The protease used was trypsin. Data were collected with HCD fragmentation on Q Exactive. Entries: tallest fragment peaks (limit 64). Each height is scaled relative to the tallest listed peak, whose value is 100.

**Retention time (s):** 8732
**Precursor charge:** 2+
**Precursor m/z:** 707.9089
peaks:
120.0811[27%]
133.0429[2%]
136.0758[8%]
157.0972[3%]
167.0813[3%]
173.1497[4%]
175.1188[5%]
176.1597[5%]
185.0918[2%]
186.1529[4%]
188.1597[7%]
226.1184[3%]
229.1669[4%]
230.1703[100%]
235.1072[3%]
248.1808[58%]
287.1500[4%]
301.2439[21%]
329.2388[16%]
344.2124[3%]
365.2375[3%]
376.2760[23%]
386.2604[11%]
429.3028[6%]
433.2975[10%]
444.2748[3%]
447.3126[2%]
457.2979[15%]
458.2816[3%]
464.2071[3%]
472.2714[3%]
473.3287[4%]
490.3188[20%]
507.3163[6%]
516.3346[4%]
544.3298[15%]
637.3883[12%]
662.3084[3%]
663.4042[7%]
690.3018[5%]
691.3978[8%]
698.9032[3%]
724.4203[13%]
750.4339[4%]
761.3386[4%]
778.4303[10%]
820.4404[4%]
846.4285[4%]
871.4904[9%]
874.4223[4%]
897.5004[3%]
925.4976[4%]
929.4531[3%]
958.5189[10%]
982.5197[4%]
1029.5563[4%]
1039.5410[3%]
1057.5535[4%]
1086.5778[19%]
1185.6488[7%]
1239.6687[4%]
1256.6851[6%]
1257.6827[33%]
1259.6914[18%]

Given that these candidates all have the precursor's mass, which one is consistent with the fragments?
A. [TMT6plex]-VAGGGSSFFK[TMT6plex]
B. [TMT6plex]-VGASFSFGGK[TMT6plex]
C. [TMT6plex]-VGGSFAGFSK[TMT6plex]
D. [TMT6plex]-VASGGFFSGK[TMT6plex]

B - [TMT6plex]-VGASFSFGGK[TMT6plex].

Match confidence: very strong
Assigned peaks: 376.2760 [y1+] | 433.2975 [y2+] | 490.3188 [y3+] | 637.3883 [y4+] | 724.4203 [y5+] | 871.4904 [y6+] | 958.5189 [y7+] | 1029.5563 [y8+] | 1086.5778 [y9+] | 329.2388 [b1+] | 386.2604 [b2+] | 457.2979 [b3+] | 544.3298 [b4+] | 691.3978 [b5+] | 778.4303 [b6+] | 925.4976 [b7+] | 982.5197 [b8+] | 1039.5410 [b9+] | 301.2439 [a1+] | 429.3028 [a3+] | 516.3346 [a4+] | 663.4042 [a5+] | 750.4339 [a6+] | 897.5004 [a7+] | 698.9032 [precursor-H2O++] | 235.1072 [internal-SF] | 120.0811 [immonium F] | 230.1703 [cleaved tag]